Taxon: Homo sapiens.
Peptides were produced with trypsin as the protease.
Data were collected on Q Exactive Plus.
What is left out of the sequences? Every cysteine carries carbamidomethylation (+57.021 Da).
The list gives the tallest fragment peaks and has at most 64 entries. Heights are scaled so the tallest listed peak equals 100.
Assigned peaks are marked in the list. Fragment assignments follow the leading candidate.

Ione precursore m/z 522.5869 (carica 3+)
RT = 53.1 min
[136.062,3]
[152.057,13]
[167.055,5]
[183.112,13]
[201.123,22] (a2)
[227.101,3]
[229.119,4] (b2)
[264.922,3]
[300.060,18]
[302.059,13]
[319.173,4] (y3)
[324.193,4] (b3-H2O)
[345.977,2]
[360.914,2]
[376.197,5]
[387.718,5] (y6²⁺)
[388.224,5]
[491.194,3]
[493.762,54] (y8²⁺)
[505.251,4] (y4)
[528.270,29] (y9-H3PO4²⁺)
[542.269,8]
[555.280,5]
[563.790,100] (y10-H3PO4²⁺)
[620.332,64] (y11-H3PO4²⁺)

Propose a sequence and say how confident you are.
EVLAS[Phospho]PDRLWGSR
How sure: 99%

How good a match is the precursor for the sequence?
theoretical_mz=522.5872; error=-0.7 ppm.